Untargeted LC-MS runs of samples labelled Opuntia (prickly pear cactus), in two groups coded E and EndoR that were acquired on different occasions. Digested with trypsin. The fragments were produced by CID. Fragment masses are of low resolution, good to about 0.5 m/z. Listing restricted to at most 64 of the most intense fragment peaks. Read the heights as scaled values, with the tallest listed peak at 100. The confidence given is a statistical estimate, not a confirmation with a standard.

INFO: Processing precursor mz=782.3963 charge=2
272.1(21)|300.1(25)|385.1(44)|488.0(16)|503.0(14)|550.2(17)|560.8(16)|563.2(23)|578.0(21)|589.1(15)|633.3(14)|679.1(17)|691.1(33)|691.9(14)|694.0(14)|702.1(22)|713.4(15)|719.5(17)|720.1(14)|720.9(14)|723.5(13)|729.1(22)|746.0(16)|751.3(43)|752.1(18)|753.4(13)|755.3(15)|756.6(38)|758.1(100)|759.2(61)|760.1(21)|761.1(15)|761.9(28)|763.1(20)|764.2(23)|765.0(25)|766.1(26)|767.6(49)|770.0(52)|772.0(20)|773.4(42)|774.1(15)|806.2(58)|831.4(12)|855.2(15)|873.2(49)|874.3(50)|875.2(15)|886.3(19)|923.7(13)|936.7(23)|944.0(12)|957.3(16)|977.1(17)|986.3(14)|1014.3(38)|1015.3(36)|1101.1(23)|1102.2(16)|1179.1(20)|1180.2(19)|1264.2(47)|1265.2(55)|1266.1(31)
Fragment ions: y3 +PLR (385.1), y6 +PFE (758.1), y7 +D (873.2), y8 +L (986.3), y10 +YD (1264.2), b2 +WI (300.1), b4 +YD (578.0), b5 +L (691.1), b6 +D (806.2), y7-H2O (855.2), a2 (272.1), p-H2O^2 (773.4), y6 M+1 (759.2)
Possible identities:
1. WIYDLDPFEPLR (high)
PTMs: none | Molecular formula: C76H106N16O20 | Precursor error: +0.7 ppm | Observed mass: 1562.778 Da